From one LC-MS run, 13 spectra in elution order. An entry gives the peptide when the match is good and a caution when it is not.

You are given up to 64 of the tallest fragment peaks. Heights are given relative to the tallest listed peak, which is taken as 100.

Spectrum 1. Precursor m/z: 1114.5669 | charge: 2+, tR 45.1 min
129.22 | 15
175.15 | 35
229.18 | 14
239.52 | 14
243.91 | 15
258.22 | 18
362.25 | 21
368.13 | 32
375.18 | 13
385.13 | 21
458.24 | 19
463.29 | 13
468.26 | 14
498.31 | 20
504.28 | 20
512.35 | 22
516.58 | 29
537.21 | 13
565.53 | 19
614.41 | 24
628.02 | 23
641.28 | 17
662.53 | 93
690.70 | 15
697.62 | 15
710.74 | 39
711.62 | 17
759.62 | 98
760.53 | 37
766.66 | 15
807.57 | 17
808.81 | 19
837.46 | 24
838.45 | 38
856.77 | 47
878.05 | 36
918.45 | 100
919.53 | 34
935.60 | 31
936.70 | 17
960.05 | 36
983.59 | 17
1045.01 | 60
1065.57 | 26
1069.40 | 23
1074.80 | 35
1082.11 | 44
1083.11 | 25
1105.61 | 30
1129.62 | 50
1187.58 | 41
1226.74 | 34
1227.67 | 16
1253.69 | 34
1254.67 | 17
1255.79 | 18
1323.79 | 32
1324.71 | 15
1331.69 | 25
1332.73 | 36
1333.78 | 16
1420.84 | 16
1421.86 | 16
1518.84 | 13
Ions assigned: 129.22: y1-H2O | 229.18: a2 | 362.25: y4 | 368.13: b3-NH3 | 385.13: b3 | 458.24: y6-H2O | 468.26: y11++ | 498.31: b4-H2O | 565.53: y13++ | 662.53: y15++ | 759.62: y17++ | 807.57: b7 | 838.45: y10 | 856.77: y19++ | 935.60: y11 | 936.70: y11 isotope | 983.59: b9-H2O | 1129.62: y13 | 1226.74: y14 | 1227.67: y14 isotope | 1323.79: y15 | 1324.71: y15 isotope | 1420.84: y16 | 1421.86: y16 isotope
Sequence: QQQMPPPPPPPPPPPPAGGTGGK isolated at M+1 - 40%; else anything else - 60%

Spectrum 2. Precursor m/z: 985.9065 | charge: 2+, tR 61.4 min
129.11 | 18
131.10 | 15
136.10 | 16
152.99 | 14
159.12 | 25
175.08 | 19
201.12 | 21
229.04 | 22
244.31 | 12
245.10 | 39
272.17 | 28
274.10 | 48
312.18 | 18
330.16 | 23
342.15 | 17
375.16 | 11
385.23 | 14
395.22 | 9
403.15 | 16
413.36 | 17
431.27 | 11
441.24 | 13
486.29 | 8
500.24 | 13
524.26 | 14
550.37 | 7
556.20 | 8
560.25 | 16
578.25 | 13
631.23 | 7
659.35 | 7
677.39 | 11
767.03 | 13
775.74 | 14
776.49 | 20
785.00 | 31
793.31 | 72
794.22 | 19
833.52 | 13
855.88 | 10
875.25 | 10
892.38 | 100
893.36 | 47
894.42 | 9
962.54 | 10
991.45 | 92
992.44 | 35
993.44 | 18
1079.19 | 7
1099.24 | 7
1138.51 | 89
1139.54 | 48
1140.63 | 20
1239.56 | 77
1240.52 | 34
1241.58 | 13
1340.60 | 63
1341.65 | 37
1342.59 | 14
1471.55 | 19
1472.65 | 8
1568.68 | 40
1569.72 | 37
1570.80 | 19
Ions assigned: 131.10: a2 | 159.12: b2 | 175.08: y1 | 272.17: y2-NH3 | 274.10: b3 | 375.16: a4 | 385.23: b4-H2O | 403.15: b4 | 431.27: y4-H2O | 500.24: b5 | 560.25: y5-H2O | 578.25: y5 | 785.00: y14++ | 894.42: y8 | 993.44: y9 | 1241.58: y11 | 1471.55: y13 | 1472.65: y13 isotope | 1568.68: y14 | 1569.72: y14 isotope
Sequence: SADEPM[+15.9949]T[-18.0106]TFVVCNECGNR - 35%; else anything else - 65%

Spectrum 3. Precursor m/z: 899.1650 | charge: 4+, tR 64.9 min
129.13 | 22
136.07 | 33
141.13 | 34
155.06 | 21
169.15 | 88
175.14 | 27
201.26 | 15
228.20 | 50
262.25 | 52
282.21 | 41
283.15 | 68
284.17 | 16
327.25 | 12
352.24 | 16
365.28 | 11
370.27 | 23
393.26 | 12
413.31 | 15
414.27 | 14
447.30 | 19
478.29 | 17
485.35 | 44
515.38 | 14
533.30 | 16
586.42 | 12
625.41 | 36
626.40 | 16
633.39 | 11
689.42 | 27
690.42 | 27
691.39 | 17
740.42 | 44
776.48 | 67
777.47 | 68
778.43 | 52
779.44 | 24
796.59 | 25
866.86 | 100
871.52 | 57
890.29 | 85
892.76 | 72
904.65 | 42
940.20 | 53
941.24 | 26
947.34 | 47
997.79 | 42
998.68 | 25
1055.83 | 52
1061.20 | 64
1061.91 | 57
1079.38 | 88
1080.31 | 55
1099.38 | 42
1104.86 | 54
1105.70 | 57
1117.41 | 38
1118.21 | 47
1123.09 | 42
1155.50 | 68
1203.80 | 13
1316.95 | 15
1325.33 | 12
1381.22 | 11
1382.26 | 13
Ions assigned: -
Sequence: no reliable match

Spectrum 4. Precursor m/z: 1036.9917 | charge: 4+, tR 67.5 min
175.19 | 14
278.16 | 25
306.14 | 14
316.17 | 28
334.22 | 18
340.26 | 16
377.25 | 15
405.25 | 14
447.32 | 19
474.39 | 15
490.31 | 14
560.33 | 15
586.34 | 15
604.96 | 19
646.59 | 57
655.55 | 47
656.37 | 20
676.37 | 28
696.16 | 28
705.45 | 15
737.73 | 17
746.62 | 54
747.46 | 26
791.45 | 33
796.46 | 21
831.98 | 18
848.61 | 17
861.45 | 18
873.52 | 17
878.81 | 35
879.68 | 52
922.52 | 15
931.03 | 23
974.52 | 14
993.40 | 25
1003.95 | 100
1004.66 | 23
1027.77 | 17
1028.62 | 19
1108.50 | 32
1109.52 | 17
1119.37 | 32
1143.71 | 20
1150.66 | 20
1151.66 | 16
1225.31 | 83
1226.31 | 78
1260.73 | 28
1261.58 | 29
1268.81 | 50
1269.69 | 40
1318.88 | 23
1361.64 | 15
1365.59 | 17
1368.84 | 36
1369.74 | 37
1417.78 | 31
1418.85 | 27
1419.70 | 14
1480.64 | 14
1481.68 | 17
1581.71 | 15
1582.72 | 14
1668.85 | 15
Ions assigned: 316.17: y3-NH3 | 447.32: y4 | 560.33: y5 | 604.96: b11++ | 655.55: b12++ | 746.62: y22+++ | 848.61: b16++ | 861.45: y7 | 974.52: y8 | 1119.37: y22++ | 1225.31: y24++ | 1261.58: b26-H2O++ | 1268.81: y25++ | 1361.64: y12 | 1368.84: y27++ | 1481.68: a14
Sequence: TNHIGHTGYLNTVTVSPDGSLCASGGKDGQAMLWDLNEGK isolated at M+1 - 25%; else TNHIGHTGYLN[+0.9840]TVTVSPDGSLCASGGKDGQAMLWDLNEGK - 20%; else TN[+0.9840]HIGHTGYLNTVTVSPDGSLCASGGKDGQAMLWDLNEGK - 20%; else TNHIGHTGYLNTVTVSPDGSLCASGGKDGQ[+0.9840]AMLWDLNEGK - 10%; else anything else - 25%

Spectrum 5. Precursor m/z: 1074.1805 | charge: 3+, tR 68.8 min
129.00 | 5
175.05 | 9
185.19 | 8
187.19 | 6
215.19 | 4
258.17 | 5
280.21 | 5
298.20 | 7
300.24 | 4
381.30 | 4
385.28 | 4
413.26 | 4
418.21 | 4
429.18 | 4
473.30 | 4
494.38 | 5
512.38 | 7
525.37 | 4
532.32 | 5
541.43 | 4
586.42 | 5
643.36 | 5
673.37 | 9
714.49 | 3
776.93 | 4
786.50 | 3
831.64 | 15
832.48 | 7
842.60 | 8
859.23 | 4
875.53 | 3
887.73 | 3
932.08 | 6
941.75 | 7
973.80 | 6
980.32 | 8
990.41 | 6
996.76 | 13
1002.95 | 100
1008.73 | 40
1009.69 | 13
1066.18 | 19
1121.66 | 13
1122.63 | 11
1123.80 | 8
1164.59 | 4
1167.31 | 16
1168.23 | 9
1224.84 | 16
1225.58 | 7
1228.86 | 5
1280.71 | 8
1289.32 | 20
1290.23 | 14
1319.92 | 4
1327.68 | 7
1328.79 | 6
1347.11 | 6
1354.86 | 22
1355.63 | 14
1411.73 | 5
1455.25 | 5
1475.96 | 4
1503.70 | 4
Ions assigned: 175.05: y1 | 187.19: a2 | 215.19: b2 | 381.30: b4-H2O | 494.38: b5-H2O | 512.38: b5 | 532.32: y4 | 643.36: b6 | 831.64: y13++ | 980.32: y16++ | 1002.95: y26+++ | 1008.73: y17++ | 1066.18: y18++ | 1167.31: y20++ | 1224.84: y21++ | 1289.32: y22++ | 1354.86: y23++
Sequence: VDPSLMEDSDDGPSLPTKQNEEFRPFIR isolated at M+1 - 60%; else VDPSLMEDSDDGPSLPTKQN(+0.98)EEFRPFIR - 20%; else VDPSLMEDSDDGPSLPTKQ(+0.98)NEEFRPFIR - 5%

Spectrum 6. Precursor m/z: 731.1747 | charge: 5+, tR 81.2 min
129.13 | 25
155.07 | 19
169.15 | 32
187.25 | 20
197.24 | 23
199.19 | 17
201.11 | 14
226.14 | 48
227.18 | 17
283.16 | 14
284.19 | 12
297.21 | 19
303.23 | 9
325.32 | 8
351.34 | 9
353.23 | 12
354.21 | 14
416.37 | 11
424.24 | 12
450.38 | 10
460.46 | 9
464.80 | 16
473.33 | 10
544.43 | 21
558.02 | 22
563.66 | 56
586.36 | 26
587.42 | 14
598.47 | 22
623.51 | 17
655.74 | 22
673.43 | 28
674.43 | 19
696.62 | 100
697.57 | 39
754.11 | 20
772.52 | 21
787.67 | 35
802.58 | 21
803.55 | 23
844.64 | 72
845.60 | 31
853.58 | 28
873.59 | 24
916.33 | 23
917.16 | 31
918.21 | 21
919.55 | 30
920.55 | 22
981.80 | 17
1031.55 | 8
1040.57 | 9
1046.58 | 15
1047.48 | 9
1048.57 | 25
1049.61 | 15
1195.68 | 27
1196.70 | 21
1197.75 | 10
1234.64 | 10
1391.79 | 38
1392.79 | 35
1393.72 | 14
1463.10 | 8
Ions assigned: 129.13: y1-H2O | 201.11: b2 | 303.23: y2 | 416.37: y3 | 460.46: y7++ | 544.43: y4 | 598.47: y9++ | 673.43: y5 | 696.62: y11++ | 754.11: b15++ or b23+++ | 772.52: y6 | 803.55: b16++ | 844.64: y14++ | 919.55: y7 | 920.55: y7 isotope | 1048.57: y8 | 1049.61: y8 isotope | 1195.68: y9 | 1196.70: y9 isotope | 1391.79: y11 | 1392.79: y11 isotope
Sequence: CPPGVVPACHNSKDTVTISGPQAPVFEFVEQLRK isolated at M+1 - 85%; else anything else - 15%

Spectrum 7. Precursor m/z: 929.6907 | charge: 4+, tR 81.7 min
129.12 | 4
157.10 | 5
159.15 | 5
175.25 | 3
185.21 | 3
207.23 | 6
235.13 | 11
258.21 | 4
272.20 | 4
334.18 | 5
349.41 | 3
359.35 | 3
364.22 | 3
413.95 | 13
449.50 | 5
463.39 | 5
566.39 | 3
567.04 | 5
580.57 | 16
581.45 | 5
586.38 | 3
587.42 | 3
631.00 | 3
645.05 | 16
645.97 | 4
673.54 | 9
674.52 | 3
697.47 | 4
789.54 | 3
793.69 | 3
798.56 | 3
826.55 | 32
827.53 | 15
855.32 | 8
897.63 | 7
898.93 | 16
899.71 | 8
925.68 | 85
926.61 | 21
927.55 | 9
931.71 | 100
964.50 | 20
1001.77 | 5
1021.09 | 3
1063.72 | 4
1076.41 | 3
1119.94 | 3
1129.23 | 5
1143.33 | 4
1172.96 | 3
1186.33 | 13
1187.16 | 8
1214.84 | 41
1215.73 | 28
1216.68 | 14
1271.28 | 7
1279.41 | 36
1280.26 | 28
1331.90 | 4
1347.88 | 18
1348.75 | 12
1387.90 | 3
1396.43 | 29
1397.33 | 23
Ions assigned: 159.15: W immonium | 175.25: y1 | 185.21: b2 | 359.35: y3 | 413.95: b7++ | 463.39: b8++ | 580.57: b10++ | 645.05: b11++ | 673.54: b12++ | 798.56: a7 | 826.55: b7 | 827.53: b7 isotope | 897.63: a8 | 898.93: y16++ or y24+++ | 964.50: y26+++ | 1186.33: y21++ | 1214.84: y22++ | 1279.41: y23++ | 1347.88: y24++ | 1396.43: y25++
Sequence: ALDRLQEVPHEGPM[+15.9949]CDLLWSD[-18.0106]PDDRGGWGISPR - 10%; else ALDRLQEVPHEGPM[+15.9949]CDLLWSDPD[-18.0106]DRGGWGISPR - 10%; else ALDRLQEVPHEGPM[+15.9949]CDLLWSDPDD[-18.0106]RGGWGISPR - 10%; else ALDRLQEVPHEGPM[+15.9949]CDLLWS[-18.0106]DPDDRGGWGISPR - 5%; else anything else - 65%

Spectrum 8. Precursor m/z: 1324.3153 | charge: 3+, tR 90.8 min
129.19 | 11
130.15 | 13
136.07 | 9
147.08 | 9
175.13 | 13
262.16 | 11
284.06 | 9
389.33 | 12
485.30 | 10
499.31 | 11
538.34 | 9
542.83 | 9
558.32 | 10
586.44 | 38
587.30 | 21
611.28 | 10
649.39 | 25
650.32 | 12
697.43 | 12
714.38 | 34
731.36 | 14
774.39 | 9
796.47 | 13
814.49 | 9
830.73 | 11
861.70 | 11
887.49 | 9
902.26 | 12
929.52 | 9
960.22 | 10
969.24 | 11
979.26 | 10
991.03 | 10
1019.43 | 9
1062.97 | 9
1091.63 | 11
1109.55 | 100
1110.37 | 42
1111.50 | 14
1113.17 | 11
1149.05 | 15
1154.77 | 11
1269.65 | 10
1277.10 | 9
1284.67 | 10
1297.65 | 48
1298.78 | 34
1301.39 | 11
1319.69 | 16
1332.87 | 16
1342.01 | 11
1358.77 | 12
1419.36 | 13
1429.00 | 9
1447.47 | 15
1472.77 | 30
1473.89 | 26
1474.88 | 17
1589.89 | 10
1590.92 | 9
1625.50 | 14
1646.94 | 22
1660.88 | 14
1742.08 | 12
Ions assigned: 136.07: Y immonium | 175.13: y1 | 731.36: y12++ | 887.49: y7 | 902.26: y17++ | 1277.10: y26++ | 1419.36: y29++ | 1589.89: y14 | 1590.92: y14 isotope | 1660.88: y15 or y34++
Sequence: LTSWYLNQAGGDLGHLASAAAAAAAAGYPGQQ(+0.98)QNFHSVR - 15%; else LTSWYLN(+0.98)QAGGDLGHLASAAAAAAAAGYPGQQQNFHSVR - 15%; else LTSWYLNQAGGDLGHLASAAAAAAAAGYPGQ(+0.98)QQNFHSVR - 10%; else LTSWYLNQAGGDLGHLASAAAAAAAAGYPGQQQNFHSVR isolated at M+1 - 10%; else anything else - 50%

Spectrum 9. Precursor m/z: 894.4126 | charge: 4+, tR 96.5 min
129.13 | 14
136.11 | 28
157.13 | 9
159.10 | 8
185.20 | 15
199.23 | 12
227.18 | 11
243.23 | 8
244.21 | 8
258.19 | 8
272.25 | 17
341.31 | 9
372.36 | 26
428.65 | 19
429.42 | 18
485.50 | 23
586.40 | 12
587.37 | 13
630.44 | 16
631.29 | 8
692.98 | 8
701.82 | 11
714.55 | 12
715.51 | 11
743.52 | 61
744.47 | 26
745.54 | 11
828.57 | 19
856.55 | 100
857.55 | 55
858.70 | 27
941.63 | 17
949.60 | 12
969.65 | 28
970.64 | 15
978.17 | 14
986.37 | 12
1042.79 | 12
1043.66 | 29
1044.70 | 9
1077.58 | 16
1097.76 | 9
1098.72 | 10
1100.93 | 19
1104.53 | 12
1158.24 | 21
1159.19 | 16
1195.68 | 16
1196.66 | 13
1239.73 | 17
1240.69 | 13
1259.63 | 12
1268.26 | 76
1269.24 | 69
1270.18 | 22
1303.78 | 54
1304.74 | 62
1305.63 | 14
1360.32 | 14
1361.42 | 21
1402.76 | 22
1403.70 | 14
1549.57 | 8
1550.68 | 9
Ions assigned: 129.13: a1 | 136.11: Y immonium | 157.13: y1-H2O | 372.36: b7++ | 485.50: b9++ | 630.44: b6 | 631.29: b6 isotope | 743.52: b7 | 744.47: b7 isotope | 828.57: a8 | 856.55: b8 | 857.55: b8 isotope | 969.65: b9 or y17++ | 1097.76: b11 | 1100.93: y19++ | 1158.24: y20++ | 1239.73: y21++ | 1268.26: y22++ | 1303.78: y23++ | 1360.32: y24++
Sequence: RPYGVGLLIAGYDDM[+15.9949]GPHIFQTCPSANYFD[-18.0106]CR - 10%; else RPYGVGLLIAGYDDM[+15.9949]GPHIFQTCPS[-18.0106]ANYFDCR - 5%; else RPYGVGLLIAGYDDM[+15.9949]GPHIFQT[-18.0106]CPSANYFDCR - 5%; else RPYGVGLLIAGYDD[-18.0106]M[+15.9949]GPHIFQTCPSANYFDCR - 5%; else anything else - 75%

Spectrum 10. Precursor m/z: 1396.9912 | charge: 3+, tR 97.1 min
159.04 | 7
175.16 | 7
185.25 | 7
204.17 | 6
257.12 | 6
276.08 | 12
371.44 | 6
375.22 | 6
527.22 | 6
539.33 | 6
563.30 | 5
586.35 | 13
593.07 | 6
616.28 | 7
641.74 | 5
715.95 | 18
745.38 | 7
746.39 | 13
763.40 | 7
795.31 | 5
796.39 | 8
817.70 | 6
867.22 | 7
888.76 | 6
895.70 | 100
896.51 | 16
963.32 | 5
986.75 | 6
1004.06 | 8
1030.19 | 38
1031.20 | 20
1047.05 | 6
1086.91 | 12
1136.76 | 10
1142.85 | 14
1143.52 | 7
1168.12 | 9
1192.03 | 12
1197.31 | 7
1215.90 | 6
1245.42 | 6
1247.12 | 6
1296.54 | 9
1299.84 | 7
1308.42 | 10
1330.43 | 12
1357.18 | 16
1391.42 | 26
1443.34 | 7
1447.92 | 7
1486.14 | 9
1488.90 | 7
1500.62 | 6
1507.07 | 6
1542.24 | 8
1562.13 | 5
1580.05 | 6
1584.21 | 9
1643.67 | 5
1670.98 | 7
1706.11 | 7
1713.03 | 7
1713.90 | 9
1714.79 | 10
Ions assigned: 159.04: W immonium | 175.16: y1 | 276.08: y2 | 527.22: b6-H2O | 616.28: b7 | 715.95: y13++ | 745.38: b8-H2O | 746.39: b8-NH3 | 763.40: b8 | 795.31: b15++ | 867.22: y23+++ | 895.70: y16++ | 1030.19: y19++ | 1086.91: y20++ | 1136.76: y30-H2O+++ | 1192.03: y31+++ or b22-NH3++
Sequence: SNTGGQAFPQCVFDHWQILPGDPFDNSSRPSQVVAETR isolated at M+1 - 20%; else SNTGGQAFPQCVFDHWQILPGDPFDN[+0.9840]SSRPSQVVAETR - 10%; else anything else - 70%

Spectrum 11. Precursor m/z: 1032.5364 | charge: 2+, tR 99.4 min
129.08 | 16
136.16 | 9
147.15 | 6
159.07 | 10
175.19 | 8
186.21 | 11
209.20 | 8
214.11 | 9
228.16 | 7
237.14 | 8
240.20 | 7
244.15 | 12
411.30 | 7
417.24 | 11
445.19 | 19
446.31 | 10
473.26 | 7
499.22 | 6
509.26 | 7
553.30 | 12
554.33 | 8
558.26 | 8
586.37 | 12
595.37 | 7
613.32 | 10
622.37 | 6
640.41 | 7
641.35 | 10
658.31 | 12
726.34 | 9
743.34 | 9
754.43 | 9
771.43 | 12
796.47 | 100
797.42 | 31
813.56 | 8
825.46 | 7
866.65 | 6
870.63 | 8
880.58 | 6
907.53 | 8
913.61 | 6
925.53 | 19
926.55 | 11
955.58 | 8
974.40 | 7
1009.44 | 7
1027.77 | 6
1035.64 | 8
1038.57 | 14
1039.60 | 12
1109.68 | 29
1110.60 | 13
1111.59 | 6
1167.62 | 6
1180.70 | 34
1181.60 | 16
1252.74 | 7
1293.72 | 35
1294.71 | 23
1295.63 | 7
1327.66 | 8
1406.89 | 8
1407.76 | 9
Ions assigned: 129.08: y1-H2O | 147.15: y1 | 186.21: a2 | 214.11: b2 | 244.15: y2 | 473.26: y4 | 640.41: b6-H2O | 641.35: b6-NH3 | 658.31: b6 | 743.34: a7 | 754.43: b7-NH3 | 771.43: b7 | 796.47: y7 | 797.42: y7 isotope | 907.53: y8-H2O | 925.53: y8 | 926.55: y8 isotope | 955.58: b9 | 1009.44: b10-NH3 | 1038.57: y9 | 1109.68: y10 | 1110.60: y10 isotope | 1180.70: y11 | 1181.60: y11 isotope | 1293.72: y12 | 1294.71: y12 isotope | 1406.89: y13
Sequence: NVFD(-18.01)EAILAALEPPETQPK - 55%; else NVFDE(-18.01)AILAALEPPETQPK - 35%; else anything else - 10%

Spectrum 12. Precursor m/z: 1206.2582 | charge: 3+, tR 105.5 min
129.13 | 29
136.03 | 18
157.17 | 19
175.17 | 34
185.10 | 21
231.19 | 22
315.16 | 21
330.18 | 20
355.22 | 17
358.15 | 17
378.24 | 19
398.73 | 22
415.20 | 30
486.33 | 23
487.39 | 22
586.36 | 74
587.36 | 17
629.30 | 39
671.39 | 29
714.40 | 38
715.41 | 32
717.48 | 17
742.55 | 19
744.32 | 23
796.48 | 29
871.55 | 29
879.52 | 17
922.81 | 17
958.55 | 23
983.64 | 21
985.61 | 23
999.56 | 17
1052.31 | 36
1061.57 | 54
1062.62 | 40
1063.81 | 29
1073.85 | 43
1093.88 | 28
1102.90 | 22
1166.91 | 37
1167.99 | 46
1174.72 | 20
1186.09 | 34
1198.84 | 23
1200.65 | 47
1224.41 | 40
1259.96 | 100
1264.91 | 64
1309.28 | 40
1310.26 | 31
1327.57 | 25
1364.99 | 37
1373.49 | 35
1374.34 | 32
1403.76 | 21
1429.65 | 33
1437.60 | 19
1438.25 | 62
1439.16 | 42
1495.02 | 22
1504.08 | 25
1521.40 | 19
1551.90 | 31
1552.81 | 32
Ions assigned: 157.17: a2 or y1-H2O | 175.17: y1 | 185.10: b2 | 315.16: b6++ | 415.20: b4 | 486.33: a5 | 629.30: b6 | 671.39: y6 | 742.55: y7 | 871.55: y8 | 922.81: b17++ | 958.55: y9 | 983.64: y20++ | 999.56: b9 | 1052.31: y21++ | 1061.57: y10 | 1062.62: y10 isotope | 1093.88: b21++ or y22-H2O++ | 1102.90: y22++ | 1166.91: y23++ | 1174.72: y11 | 1186.09: b23++ | 1224.41: y24++ | 1259.96: y25++ | 1309.28: y26++ | 1373.49: y27++ or b27++ | 1429.65: y14 | 1437.60: b28++ or y28++ | 1551.90: y30++
Sequence: LADDVDLEQVANETHGHVGADLAALCSEAALQAIR isolated at M+1 - 50%; else LADDVDLEQVAN[+0.9840]ETHGHVGADLAALCSEAALQAIR - 30%; else anything else - 20%

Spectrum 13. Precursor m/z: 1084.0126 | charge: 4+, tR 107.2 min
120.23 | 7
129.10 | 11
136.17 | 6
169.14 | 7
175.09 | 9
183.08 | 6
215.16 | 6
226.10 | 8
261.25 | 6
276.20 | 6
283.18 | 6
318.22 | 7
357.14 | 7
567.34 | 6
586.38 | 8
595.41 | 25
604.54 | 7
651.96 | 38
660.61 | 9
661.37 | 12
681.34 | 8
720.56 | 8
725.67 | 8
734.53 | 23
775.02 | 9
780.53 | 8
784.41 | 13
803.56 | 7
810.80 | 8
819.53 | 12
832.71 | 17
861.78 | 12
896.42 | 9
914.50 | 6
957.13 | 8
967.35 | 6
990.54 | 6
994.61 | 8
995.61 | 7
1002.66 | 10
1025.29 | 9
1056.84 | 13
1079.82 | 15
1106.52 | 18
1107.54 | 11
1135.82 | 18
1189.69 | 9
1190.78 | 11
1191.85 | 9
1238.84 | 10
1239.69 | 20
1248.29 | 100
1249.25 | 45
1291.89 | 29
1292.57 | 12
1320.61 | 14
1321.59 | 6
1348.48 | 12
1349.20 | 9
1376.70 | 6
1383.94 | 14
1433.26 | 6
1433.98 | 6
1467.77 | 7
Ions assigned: 120.23: F immonium | 136.17: Y immonium | 175.09: y1 or b2 | 567.34: y4 | 604.54: b11++ | 651.96: b12-H2O++ | 681.34: y5 | 734.53: b13++ | 819.53: b15++ | 832.71: y22+++ | 861.78: y23+++ | 896.42: b8 | 957.13: y16++ | 1056.84: y18++ | 1106.52: b10 | 1107.54: b10 isotope | 1135.82: y20++ | 1190.78: y21-H2O++ | 1238.84: y10 or b24++ | 1248.29: y22++ | 1291.89: y23++ | 1292.57: a12 | 1320.61: b12 | 1321.59: b12 isotope | 1348.48: y24++ | 1383.94: y25++ | 1433.26: y26++ | 1467.77: b13
Sequence: SSECMKDDPITLFVALSPQGTAQGELFLDDGHTFNYQTR isolated at M+1 - 80%; else anything else - 20%

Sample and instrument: The specimen is from Homo sapiens. GFP-Trap pull-down from transfected HEK cell lysates, on-bead trypsin/LysC digestion, C18 StageTip desalting; nanoLC C18 50 cm, 100 min gradient, Orbitrap Fusion with HCD and ion-trap MS/MS; Sequest HT/Proteome Discoverer search results (.msf). Conditions of this sample: strain: HEK; material: cell lysate; extract: GFP-Trap immunoprecipitation, on-bead trypsin/LysC digest; time: 2 days after transfection. Proteolysis: trypsin. The fragmentation method was HCD, and the measurements were made on Orbitrap Fusion. Fragment masses are of low resolution, good to about 0.5 m/z.